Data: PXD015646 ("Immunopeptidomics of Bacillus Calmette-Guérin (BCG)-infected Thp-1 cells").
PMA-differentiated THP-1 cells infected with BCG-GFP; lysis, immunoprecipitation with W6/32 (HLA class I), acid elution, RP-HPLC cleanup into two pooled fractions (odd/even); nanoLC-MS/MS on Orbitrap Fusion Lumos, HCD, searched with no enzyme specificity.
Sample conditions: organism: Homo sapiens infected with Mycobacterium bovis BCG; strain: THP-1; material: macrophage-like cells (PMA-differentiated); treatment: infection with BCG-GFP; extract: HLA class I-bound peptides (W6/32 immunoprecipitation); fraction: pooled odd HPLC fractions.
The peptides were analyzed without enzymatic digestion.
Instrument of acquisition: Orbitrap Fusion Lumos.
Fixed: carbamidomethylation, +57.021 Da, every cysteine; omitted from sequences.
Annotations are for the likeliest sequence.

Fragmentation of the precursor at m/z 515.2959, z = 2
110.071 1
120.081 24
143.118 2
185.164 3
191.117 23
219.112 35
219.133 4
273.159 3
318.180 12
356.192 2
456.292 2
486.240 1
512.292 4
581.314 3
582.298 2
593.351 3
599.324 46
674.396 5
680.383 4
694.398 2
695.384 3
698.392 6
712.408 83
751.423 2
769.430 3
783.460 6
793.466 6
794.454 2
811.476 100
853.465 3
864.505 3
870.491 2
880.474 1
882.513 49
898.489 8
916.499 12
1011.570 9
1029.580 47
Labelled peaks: 811.48 [y7], 712.41 [y6], 882.51 [y8], 1029.58 [precursor], 599.32 [y5], 219.11 [b2], 120.08 [imm. F], 191.12 [a2], 318.18 [b3], 898.49 [b8], 793.47 [y7-H2O], 674.40 [b6], 219.13 [y2], 512.29 [y4], 864.51 [y8-H2O], 695.38 [y6-NH3], 581.31 [y5-H2O], 794.45 [y7-NH3], 694.40 [y6-H2O], 356.19 [y3], 582.30 [y5-NH3], 870.49 [a8], 456.29 [internal VISR], 880.47 [b8-H2O], 110.07 [imm. H]
Best match: FAVISRHSL - 0.99
Modified residues: none
Elemental formula: C47H76N14O12
Theoretical neutral mass: 1028.5767 Da
Mass error: +0.5 ppm
Bonds covered: 8 of 8
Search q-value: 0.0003
Protein: Multidrug resistance-associated protein 1 (ABCC1, P33527)
Protein positions: 1217-1225
Measured neutral mass: 1028.577 Da